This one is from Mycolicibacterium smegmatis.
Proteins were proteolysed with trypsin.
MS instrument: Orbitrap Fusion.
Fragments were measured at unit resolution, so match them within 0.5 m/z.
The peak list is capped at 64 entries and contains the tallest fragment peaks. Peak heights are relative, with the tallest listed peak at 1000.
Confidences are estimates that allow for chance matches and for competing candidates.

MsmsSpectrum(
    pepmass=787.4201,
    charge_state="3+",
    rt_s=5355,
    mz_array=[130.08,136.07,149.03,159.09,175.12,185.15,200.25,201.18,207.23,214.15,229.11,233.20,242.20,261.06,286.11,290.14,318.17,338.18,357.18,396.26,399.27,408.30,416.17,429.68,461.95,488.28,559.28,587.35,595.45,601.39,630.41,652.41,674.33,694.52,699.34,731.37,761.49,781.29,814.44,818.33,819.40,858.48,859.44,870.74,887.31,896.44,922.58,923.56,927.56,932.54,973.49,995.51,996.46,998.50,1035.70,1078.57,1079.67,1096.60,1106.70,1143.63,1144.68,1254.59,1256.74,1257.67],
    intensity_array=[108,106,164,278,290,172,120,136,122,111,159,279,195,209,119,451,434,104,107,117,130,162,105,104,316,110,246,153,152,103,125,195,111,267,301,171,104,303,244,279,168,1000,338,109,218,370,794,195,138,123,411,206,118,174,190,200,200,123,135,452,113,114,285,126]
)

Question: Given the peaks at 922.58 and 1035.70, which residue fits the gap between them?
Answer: gap=113.12; residue=leucine or isoleucine (L/I); residue mass=113.08

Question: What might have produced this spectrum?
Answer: {"RPELVVLDIAGTTVDEGSAVYR": "confident"}

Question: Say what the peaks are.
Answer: b8 (922.58) | y8 (896.44) | b8^2+ (461.95) | y7 (781.29) | y1 (175.12) | b6 (694.52) | y9 (995.51) | y10-18 (1078.57) | b8 M+1 (923.56) | y6 (652.41) | b9 (1035.70) | y5 or b5 (595.45) | b10 (1106.70) | y10 (1096.60) | y9 M+1 (996.46) | y12 (1254.59) | immonium Y (136.07) | y2 (338.18)

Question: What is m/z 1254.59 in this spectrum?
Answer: The ion y12 gives the peak at m/z 1254.59; it corresponds to the last 12 residues (GTTVDEGSAVYR), charge 1+.

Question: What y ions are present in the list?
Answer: y1, y2, y6, y7, y8, y9, y10 and y12.

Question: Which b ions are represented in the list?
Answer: b6, b8, b9 and b10.